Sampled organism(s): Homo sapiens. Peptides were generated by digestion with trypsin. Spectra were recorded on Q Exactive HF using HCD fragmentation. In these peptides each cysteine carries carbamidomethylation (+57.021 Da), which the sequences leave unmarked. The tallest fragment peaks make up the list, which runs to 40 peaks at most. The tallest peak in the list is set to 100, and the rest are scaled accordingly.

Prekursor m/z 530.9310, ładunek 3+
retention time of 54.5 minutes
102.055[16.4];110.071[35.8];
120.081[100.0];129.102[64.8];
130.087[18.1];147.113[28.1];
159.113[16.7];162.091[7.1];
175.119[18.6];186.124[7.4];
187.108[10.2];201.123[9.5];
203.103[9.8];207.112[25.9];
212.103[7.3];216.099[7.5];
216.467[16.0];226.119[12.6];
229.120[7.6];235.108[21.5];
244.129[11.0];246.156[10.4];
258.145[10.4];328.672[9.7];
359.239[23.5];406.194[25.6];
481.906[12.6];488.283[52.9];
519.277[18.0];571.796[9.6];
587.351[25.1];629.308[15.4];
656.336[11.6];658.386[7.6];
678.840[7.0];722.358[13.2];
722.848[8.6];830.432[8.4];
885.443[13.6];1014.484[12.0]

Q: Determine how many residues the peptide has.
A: 15 residues.

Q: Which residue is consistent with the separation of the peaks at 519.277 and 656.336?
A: Subtraction gives 137.059, which matches the residue mass of histidine (H) (137.059).

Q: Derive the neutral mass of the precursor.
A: M = (m/z − 1.00728) × 3 = 1589.771 Da.

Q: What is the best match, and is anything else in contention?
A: FSVDKEASAHISGDK, 0.99

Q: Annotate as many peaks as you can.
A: 147.113 -> y1, 406.194 -> y4, 519.277 -> y5, 656.336 -> y6, 328.672 -> y6(2+), 885.443 -> y9, 1014.484 -> y10, 571.796 -> y11(2+), 629.308 -> y12(2+), 678.840 -> y13(2+), 722.358 -> y14(2+), 481.906 -> y14(3+), 235.108 -> b2, 129.102 -> y1-H2O, 130.087 -> y1-NH3, 244.129 -> y2-H2O, 207.112 -> a2, 159.113 -> int SV-CO, 187.108 -> int SV, 201.123 -> int IS, 258.145 -> int KE, 102.055 -> imm. E, 110.071 -> imm. H, 120.081 -> imm. F